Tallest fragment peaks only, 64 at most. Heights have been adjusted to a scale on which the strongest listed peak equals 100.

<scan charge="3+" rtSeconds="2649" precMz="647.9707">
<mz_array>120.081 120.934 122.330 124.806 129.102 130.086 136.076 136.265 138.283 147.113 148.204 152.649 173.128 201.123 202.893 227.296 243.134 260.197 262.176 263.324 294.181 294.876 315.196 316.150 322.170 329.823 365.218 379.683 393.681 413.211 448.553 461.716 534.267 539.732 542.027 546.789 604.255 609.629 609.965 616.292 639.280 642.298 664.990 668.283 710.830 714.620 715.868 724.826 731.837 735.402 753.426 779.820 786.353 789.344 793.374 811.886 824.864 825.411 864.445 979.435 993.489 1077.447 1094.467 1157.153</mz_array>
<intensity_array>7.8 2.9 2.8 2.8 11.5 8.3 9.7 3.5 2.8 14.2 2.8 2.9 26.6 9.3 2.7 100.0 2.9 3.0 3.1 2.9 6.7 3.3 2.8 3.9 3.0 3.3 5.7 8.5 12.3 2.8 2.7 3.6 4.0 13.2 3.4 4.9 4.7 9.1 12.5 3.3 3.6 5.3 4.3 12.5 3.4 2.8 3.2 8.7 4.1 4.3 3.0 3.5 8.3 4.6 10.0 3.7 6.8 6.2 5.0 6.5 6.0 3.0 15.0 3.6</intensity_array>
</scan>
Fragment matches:
147.113	y1
294.181	y2
365.218	y3
735.402	y6
864.445	y7
993.489	y8
609.629	y14+++
786.353	b6
393.681	b6++
539.732	b8++
604.255	b9++
668.283	b10++
724.826	b11++
789.344	b12++
824.864	b13++
129.102	y1-H2O
130.086	y1-NH3
642.298	precursor-NH3+++
534.267	FRTE internal
120.081	imm(F)
136.076	imm(Y)
609.965	y14+++ iso1
Candidate: N(+0.98)FRTEHYEEQIEAFK - 95%
Modified residues: deamidation on N1
Molecular formula: C87H124N22O29
Mass error: -0.1 ppm
Matched intensity: 38%
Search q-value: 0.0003
Source protein: Complement component C9 (C9, P02748)
Protein positions: 211-225
Organism: Homo sapiens
Precursor neutral mass: 1940.890 Da
Order not shown by the fragments: F2-H6

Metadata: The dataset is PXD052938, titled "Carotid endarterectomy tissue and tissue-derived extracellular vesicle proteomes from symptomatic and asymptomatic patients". Species: Homo sapiens. Peptides were produced with trypsin as the protease. Fragmentation: HCD; instrument: Orbitrap Exploris 480.